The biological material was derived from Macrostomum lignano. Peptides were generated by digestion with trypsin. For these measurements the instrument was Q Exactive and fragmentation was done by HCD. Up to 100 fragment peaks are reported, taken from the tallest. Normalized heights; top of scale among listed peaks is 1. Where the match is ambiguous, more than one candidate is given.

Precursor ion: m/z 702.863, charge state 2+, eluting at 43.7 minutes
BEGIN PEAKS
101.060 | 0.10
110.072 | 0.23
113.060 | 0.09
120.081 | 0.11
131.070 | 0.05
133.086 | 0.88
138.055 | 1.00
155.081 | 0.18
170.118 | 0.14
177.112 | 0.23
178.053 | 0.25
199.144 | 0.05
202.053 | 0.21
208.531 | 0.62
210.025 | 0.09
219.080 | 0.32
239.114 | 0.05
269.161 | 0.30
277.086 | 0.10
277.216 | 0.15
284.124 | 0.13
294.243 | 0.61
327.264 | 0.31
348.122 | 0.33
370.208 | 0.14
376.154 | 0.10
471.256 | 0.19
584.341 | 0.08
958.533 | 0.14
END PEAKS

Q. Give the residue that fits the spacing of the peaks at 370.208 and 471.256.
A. Gap of 101.048 observed, consistent with residue mass 101.048 for threonine (T).

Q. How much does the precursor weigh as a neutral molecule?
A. Taking the proton mass 1.00728 off the m/z and then multiplying by 2 gives 1403.711 Da.

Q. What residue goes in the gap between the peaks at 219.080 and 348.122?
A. Gap: 129.042 | Match: glutamate (E) | Residue mass: 129.043

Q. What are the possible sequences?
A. AM[Oxidation]EVFNLLTTHI
How sure: 0.99

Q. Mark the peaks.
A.
m/z 110.072: imm. H
m/z 120.081: imm. F
m/z 155.081: b2-CH4SO
m/z 219.080: b2
m/z 269.161: y2
m/z 284.124: b3-CH4SO
m/z 348.122: b3
m/z 370.208: y3
m/z 376.154: M[Oxidation]EV internal
m/z 471.256: y4
m/z 584.341: y5
m/z 958.533: y8

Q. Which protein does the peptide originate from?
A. WSC domain-containing protein (BOX15_Mlig011934g4, A0A267GGD4), residues 159 to 170; it is shared, with other genes numbering 1.